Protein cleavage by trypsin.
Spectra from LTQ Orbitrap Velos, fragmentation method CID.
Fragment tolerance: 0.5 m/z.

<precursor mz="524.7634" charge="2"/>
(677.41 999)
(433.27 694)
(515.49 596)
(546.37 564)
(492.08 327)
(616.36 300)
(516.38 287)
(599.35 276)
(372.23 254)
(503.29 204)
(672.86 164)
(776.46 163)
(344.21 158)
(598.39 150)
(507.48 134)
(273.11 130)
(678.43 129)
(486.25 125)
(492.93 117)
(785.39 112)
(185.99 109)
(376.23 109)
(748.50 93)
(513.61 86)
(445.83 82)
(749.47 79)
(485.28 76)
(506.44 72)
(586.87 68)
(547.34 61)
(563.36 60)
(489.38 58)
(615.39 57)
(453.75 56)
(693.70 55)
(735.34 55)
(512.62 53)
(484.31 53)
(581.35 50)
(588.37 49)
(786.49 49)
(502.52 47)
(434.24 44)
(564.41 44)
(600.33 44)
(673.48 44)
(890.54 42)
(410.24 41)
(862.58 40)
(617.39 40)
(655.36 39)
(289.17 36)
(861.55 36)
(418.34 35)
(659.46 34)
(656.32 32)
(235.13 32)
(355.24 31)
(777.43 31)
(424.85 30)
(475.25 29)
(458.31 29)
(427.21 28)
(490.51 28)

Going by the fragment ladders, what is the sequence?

The precursor's neutral mass is 1047.512 Da, given m/z 524.7634 and charge 2+.

y series, read from the C-terminus, starting from water plus a proton (19.018):
y2 289.17: +270.15 = a gap, perhaps N + R
y3 376.23: +87.06 = S
y4 433.27: +57.04 = G
y5 546.37: +113.10 = L/I
y6 677.41: +131.04 = M
y7 776.46: +99.05 = V
y8 890.54: +114.08 = N
Gap from the last y ion to MH+: 157.98 = a gap, perhaps A + S, or G + T

From the N-terminus, the b series, with one proton (1.007) as its origin:
b(n) 273.11: +272.10 = an unassigned stretch
b(n) 372.23: +99.12 = V
b(n) 503.29: +131.06 = M
b(n) 616.36: +113.07 = L/I
b(n) 673.48: +57.12 = G
MH+ - H2O - last b ion: 357.03 = an unassigned stretch

Partial sequence: [157.98]NVMLGS[270.15]. L is written for L/I.

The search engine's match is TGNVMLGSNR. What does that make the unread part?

157.98: TG, 158.069 by calculation
270.15: NR, 270.144 by calculation
The peptide's calculated mass is 1047.513 Da.

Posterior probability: 99%
Annotation: b3 273.11, y2 289.17, a4 344.21, b4-NH3 355.24, b4 372.23, y3 376.23, y4 433.27, y4 13C 434.24, y8^2+ 445.83, a5 475.25, b5-H2O 485.28, b5-NH3 486.25, b5 503.29, precursor-H2O^2+ 515.49, y5 546.37, y5 13C 547.34, a6 588.37, b6-H2O 598.39, b6-NH3 599.35, b6-NH3 13C 600.33, b6 616.36, b6 13C 617.39, b7-H2O 655.36, y6-H2O 659.46, b7 673.48, y6 677.41, y6 13C 678.43, y7 776.46, y7 13C 777.43, y8 890.54